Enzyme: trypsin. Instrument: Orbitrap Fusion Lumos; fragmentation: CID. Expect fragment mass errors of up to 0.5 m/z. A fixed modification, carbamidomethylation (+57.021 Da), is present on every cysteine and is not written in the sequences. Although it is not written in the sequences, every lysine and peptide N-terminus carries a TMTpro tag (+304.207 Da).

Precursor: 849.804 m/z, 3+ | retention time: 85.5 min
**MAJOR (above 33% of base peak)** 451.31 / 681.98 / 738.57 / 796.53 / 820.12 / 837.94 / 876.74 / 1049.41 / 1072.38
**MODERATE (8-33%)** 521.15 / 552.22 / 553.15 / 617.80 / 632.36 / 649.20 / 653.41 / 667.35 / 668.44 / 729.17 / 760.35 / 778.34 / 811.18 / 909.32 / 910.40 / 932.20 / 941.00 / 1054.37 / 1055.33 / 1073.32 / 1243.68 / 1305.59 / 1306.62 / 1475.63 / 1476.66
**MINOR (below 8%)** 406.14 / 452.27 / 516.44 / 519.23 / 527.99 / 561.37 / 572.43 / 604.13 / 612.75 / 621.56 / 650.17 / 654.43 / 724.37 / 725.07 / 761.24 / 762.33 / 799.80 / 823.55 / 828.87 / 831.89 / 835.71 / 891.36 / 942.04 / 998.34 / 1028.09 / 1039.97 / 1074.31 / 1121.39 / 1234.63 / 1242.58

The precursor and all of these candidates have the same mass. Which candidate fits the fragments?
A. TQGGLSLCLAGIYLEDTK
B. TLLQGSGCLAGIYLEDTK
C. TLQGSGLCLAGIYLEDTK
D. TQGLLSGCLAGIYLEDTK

B

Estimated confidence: 0.99
What each peak is: 406.14 = b1, 451.31 = y1, 452.27 = y1 iso1, 519.23 = b2, 552.22 = y2, 553.15 = y2 iso1, 617.80 = b9++, 632.36 = b3, 649.20 = y3-H2O, 653.41 = b10++, 667.35 = y3, 668.44 = y3 iso1, 681.98 = b11++, 738.57 = b12++, 760.35 = b4, 761.24 = b4 iso1, 778.34 = y4-H2O, 796.53 = y4, 820.12 = b13++, 876.74 = b14++, 891.36 = y5-H2O, 909.32 = y5, 910.40 = y5 iso1, 932.20 = b15-H2O++, 941.00 = b15++, 998.34 = b16++, 1039.97 = b17-H2O++, 1049.41 = b17++, 1054.37 = y6-H2O, 1055.33 = y6-H2O iso1, 1072.38 = y6, 1073.32 = y6 iso1, 1121.39 = b8, 1234.63 = b9, 1242.58 = y8, 1305.59 = b10, 1306.62 = b10 iso1, 1475.63 = b12, 1476.66 = b12 iso1